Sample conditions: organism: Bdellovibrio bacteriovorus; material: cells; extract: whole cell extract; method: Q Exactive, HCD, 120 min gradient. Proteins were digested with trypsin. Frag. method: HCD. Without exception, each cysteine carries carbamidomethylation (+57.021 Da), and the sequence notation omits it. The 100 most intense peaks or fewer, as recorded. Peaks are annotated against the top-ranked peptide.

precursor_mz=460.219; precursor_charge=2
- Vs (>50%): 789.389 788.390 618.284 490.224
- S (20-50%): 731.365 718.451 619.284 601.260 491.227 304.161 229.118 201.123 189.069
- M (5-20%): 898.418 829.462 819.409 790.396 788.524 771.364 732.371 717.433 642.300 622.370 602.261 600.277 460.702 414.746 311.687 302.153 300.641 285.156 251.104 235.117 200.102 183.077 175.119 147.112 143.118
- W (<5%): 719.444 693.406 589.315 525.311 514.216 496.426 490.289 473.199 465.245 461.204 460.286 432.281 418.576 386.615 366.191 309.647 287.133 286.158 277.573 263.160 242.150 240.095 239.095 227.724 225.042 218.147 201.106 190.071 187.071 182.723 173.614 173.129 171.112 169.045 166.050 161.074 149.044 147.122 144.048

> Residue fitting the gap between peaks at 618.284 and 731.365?
The gap amounts to 113.081; the matching residue is leucine or isoleucine (L/I) at residue mass 113.084.

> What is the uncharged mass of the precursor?
Neutral mass = 2 × (m/z − 1.00728) = 918.423 Da.

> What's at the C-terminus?
The residue is arginine (R).

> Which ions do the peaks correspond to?
m/z 143.118: int(GL-28)
m/z 161.074: a2
m/z 171.112: int(GL)
m/z 175.119: y1
m/z 187.071: int(GE)
m/z 189.069: b2
m/z 190.071: b2 13C
m/z 242.150: int(LQ)
m/z 287.133: y2-17
m/z 300.641: y5-18^2
m/z 302.153: b3
m/z 304.161: y2
m/z 309.647: y5^2
m/z 366.191: y6^2
m/z 473.199: y4-17
m/z 490.224: y4
m/z 491.227: y4 13C
m/z 600.277: y5-18
m/z 601.260: y5-17
m/z 602.261: y5-17 13C
m/z 618.284: y5
m/z 619.284: y5 13C
m/z 731.365: y6
m/z 732.371: y6 13C
m/z 771.364: y7-17
m/z 788.390: y7
m/z 789.389: y7 13C
m/z 790.396: y7 13C2

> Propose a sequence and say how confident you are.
{"MGLQGEER": "secure, 99%"}

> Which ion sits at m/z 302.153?
Assignment for m/z 302.153: b3, i.e. the first 3 residues (MGL), charge 1+.

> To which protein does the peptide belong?
Lipoprotein (B9G79_12735, A0A1Z3NA70, Bdellovibrio bacteriovorus), residues 128 to 135.

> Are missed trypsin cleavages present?
No.

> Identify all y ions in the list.
y1, y2, y4, y5, y6 and y7.